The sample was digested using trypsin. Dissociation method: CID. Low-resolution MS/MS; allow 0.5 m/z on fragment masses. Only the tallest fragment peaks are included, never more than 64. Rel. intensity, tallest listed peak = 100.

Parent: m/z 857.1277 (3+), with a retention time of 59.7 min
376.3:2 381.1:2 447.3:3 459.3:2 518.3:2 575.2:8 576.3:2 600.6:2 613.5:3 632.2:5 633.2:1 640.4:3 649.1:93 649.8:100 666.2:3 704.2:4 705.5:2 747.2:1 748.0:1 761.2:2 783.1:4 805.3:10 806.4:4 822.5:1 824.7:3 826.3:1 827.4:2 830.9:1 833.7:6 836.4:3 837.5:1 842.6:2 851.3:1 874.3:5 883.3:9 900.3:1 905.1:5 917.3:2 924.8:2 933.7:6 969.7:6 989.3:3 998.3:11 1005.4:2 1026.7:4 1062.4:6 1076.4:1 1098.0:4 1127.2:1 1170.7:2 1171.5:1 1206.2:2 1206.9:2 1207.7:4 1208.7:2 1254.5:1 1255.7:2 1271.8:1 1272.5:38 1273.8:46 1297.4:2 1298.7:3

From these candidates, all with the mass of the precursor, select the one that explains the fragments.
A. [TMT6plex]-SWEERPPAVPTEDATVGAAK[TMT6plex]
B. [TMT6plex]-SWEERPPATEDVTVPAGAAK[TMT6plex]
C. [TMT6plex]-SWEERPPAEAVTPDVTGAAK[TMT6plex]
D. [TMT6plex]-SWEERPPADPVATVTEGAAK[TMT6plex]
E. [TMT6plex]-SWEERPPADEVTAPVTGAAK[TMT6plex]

Which one? D, [TMT6plex]-SWEERPPADPVATVTEGAAK[TMT6plex].

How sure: 0.99
Marked peaks: {"376.3": "y1", "447.3": "y2", "575.2": "y4", "704.2": "y5", "805.3": "y6", "1272.5": "y11", "905.1": "y16++", "632.2": "b3", "459.3": "b5++", "1297.4": "b9", "649.1": "b9++", "883.3": "b14++", "998.3": "b16++", "1026.7": "b17++", "576.3": "y4 isotope", "633.2": "b3 isotope", "806.4": "y6 isotope"}